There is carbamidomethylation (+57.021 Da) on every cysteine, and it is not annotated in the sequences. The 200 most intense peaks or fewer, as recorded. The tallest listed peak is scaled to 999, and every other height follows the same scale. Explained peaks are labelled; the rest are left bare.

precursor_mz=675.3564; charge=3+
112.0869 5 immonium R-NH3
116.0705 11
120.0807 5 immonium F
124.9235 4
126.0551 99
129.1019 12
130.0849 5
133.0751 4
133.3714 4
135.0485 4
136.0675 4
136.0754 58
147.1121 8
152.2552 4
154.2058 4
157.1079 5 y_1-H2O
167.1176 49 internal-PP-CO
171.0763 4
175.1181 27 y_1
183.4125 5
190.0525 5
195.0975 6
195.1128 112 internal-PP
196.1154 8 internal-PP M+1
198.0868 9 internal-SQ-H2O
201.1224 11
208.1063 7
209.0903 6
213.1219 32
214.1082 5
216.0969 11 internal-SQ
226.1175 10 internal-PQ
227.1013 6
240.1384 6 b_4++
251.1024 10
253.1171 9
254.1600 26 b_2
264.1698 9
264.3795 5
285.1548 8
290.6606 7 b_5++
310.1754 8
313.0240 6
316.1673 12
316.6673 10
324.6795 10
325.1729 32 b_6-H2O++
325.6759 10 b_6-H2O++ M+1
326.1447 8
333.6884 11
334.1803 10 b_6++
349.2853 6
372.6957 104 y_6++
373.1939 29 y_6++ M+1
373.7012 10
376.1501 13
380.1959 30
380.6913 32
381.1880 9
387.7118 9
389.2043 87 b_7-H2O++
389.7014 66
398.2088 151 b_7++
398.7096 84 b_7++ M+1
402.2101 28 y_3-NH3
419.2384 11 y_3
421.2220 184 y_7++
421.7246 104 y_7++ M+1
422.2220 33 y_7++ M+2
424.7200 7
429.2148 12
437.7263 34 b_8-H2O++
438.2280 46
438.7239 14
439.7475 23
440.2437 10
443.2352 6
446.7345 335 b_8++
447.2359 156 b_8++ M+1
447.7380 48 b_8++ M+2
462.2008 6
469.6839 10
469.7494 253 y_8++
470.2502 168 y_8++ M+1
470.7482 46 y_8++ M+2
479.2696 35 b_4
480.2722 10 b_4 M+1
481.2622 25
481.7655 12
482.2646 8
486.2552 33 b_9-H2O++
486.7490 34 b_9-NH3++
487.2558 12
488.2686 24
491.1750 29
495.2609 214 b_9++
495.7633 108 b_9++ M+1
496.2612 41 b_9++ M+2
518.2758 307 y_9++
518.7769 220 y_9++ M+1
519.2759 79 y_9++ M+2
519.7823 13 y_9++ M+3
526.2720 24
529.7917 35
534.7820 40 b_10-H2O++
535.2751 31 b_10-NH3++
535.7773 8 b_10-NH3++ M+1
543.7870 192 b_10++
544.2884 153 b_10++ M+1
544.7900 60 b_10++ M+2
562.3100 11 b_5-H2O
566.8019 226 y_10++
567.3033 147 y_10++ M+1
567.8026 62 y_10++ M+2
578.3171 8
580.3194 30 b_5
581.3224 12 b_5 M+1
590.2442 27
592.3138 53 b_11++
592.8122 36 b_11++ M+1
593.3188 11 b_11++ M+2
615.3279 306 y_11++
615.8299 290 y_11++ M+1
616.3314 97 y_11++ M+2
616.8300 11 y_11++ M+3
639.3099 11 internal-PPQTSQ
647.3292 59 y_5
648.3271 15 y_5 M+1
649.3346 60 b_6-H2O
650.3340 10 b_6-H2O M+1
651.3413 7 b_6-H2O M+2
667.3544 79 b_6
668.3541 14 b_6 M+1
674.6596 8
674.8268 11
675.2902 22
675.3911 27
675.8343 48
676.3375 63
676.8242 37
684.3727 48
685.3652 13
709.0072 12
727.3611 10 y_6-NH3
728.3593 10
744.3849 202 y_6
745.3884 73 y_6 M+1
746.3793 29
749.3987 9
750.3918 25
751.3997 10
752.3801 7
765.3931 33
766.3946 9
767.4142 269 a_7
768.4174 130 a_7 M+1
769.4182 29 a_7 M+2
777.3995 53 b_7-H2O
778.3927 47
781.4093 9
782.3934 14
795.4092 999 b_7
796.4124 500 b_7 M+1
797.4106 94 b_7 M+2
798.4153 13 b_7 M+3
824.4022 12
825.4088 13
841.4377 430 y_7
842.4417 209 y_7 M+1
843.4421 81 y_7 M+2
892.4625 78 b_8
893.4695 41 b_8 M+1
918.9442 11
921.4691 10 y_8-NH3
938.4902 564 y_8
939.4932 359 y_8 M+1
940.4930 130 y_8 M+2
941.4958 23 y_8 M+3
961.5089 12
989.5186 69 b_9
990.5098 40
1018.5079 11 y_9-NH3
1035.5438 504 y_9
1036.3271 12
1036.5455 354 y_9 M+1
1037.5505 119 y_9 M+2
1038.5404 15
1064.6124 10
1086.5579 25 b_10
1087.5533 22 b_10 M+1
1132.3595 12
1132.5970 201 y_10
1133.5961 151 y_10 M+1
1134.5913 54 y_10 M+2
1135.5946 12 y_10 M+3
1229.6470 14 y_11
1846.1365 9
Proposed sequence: RPPQTSQPPPPPPPMPFR (firm, 99%)
Modified residues: none; Formula: C93H142N26O23S; Monoisotopic mass: 2023.0462 Da; Protein match: ELL-associated factor 1 (EAF1, Q96JC9); Position in protein: 129-146; Organism: Homo sapiens

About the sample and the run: Sample species: Homo sapiens. Ion dissociation was performed by HCD.